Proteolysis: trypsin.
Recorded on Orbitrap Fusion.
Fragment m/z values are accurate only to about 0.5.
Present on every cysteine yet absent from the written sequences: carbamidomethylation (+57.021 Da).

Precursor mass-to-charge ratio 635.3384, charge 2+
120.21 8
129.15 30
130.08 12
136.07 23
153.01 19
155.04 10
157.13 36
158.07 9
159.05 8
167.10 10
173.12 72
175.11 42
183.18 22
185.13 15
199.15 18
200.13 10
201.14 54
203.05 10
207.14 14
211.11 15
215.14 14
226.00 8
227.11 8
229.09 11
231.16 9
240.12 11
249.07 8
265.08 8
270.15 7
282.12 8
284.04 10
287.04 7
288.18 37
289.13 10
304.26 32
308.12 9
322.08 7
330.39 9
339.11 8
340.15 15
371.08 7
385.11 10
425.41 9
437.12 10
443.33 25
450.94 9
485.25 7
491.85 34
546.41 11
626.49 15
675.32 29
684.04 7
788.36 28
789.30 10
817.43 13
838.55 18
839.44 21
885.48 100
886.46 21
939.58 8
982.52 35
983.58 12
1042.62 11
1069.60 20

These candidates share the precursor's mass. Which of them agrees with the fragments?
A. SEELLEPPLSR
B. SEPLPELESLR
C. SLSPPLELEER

Answer: C
Matching b and y ions: 1 for A, 3 for B and 13 for C.

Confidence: secure
Assignments:
175.11	y1
304.26	y2
546.41	y4
675.32	y5
788.36	y6
885.48	y7
443.33	y7++
982.52	y8
491.85	y8++
1069.60	y9
201.14	b2
288.18	b3
385.11	b4
157.13	y1-H2O
287.04	y2-NH3
183.18	b2-H2O
270.15	b3-H2O
173.12	a2
626.49	parent-H2O++
789.30	y6 M+1
886.46	y7 M+1
983.58	y8 M+1